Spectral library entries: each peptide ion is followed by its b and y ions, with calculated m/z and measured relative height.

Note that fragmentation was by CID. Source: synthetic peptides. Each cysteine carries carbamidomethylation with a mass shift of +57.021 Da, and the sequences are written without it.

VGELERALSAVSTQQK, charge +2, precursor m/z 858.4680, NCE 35
1125.626 (100.0) = b11
591.310 (40.0) = y5
1026.558 (33.0) = b10
1441.765 (26.0) = b14
868.489 (24.0) = b8
715.902 (22.0) = y13++
848.447 (19.0) = y8
1212.658 (19.0) = b12
955.521 (15.0) = b9
690.378 (14.0) = y6
1313.706 (14.0) = b13
761.415 (12.0) = y7
504.278 (10.0) = y4
684.367 (10.0) = b6
785.415 (10.0) = b15++
1569.823 (9.0) = b15
594.838 (8.0) = y11++
755.405 (8.0) = b7
1188.670 (8.0) = y11
1032.568 (7.0) = y10
961.531 (6.0) = y9
780.423 (4.0) = y14++
808.934 (4.0) = y15++
275.171 (3.0) = y2
513.783 (3.0) = b10++
403.230 (2.0) = y3
528.266 (2.0) = b5
606.833 (2.0) = b12++
659.360 (2.0) = y12++
1317.712 (2.0) = y12
399.224 (1.0) = b4
563.317 (1.0) = b11++
721.386 (1.0) = b14++

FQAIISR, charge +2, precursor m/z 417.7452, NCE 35
559.356 (100.0) = y5
276.134 (54.0) = b2
488.319 (20.0) = y4
347.171 (17.0) = b3
375.235 (16.0) = y3
175.119 (10.0) = y1
460.255 (6.0) = b4
262.151 (5.0) = y2
344.211 (3.0) = y6++
573.340 (2.0) = b5
687.415 (2.0) = y6

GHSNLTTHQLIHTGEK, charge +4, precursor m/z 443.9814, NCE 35
542.938 (100.0) = b15+++
526.946 (81.2) = y14+++
582.312 (62.5) = y10++
531.788 (50.0) = y9++
195.088 (43.8) = b2
434.225 (37.5) = y4
632.836 (37.5) = y11++
354.861 (25.0) = y9+++
509.247 (25.0) = b5
545.275 (25.0) = b10++
601.817 (25.0) = b11++
388.544 (18.8) = y10+++
422.226 (18.8) = y11+++
571.283 (18.8) = y5
689.378 (18.8) = y12++
147.113 (12.5) = y1
286.145 (12.5) = y5++
333.177 (12.5) = y3
424.704 (12.5) = b8++
488.733 (12.5) = b9++
497.935 (12.5) = y13+++
167.092 (6.2) = y3++
282.120 (6.2) = b3
305.651 (6.2) = b6++
396.163 (6.2) = b4
463.259 (6.2) = y8++
480.916 (6.2) = b13+++
572.632 (6.2) = y15+++

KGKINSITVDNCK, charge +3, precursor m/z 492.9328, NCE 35
736.329 (100.0) = y6
674.848 (43.0) = y12++
536.213 (39.0) = y4
635.282 (36.0) = y5
371.235 (17.0) = b7++
421.186 (17.0) = y3
646.337 (16.0) = y11++
528.806 (15.0) = b10++
741.462 (11.0) = b7
368.668 (10.0) = y6++
471.293 (9.0) = b9++
541.346 (7.0) = b5
665.843 (6.0) = b12++
318.145 (5.0) = y5++
421.758 (5.0) = b8++
628.378 (4.0) = b6
314.219 (3.0) = b3
427.303 (3.0) = b4
468.726 (3.0) = y8++
525.748 (3.0) = y9++
585.828 (3.0) = b11++
307.143 (2.0) = y2
425.210 (2.0) = y7++
582.290 (2.0) = y10++
842.509 (2.0) = b8
849.413 (2.0) = y7
157.613 (1.0) = b3++
186.124 (1.0) = b2
271.176 (1.0) = b5++

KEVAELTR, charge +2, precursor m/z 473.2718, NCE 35
817.441 (100.0) = y7
688.399 (96.0) = y6
589.330 (46.0) = y5
389.251 (21.0) = y3
518.293 (17.0) = y4
357.213 (10.0) = b3
258.145 (7.0) = b2
557.293 (6.0) = b5
276.167 (5.0) = y2
428.250 (5.0) = b4
175.119 (4.0) = y1
670.377 (3.0) = b6
771.425 (3.0) = b7

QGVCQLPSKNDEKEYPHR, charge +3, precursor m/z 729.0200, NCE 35
750.365 (100.0) = y12++
479.741 (33.0) = y7++
701.337 (33.0) = y5
572.294 (32.0) = y4
807.383 (25.0) = b14++
998.509 (24.0) = b9
950.952 (23.0) = y15++
409.231 (22.0) = y3
537.254 (18.0) = y8++
573.245 (12.0) = b5
445.186 (11.0) = b4
829.432 (11.0) = y6
415.219 (10.0) = y6++
556.779 (10.0) = b10++
870.937 (10.0) = y14++
594.276 (9.0) = y9++
958.474 (9.0) = y7
658.323 (8.0) = y10++
686.329 (8.0) = b6
1227.579 (6.0) = b11
1000.486 (5.0) = y16++
285.156 (4.0) = b3
614.293 (4.0) = b11++
1005.971 (4.0) = b17++
351.172 (3.0) = y5++
499.758 (3.0) = b9++
1028.997 (3.0) = y17++
1073.501 (3.0) = y8
678.814 (2.0) = b12++
888.915 (2.0) = b15++
1187.544 (2.0) = y9
1356.621 (1.0) = b12

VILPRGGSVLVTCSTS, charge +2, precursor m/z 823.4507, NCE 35
1091.693 (100.0) = b11
717.375 (59.0) = y14++
660.832 (49.0) = y13++
555.208 (36.0) = y5
992.625 (32.0) = b10
879.541 (30.0) = b9
767.360 (27.0) = y7
770.929 (27.0) = b15++
1320.658 (27.0) = y13
1192.741 (25.0) = b12
654.276 (15.0) = y6
720.406 (12.0) = b14++
676.890 (9.0) = b13++
454.160 (7.0) = y4
780.473 (7.0) = b8
1352.772 (6.0) = b13
596.874 (5.0) = b12++
1433.742 (5.0) = y14
636.419 (4.0) = b6
693.441 (4.0) = b7
326.244 (3.0) = b3
579.398 (3.0) = b5
866.429 (3.0) = y8
1067.504 (3.0) = y11
546.350 (2.0) = b11++
773.917 (2.0) = y15++
1439.804 (2.0) = b14
496.816 (1.0) = b10++
953.461 (1.0) = y9
1010.482 (1.0) = y10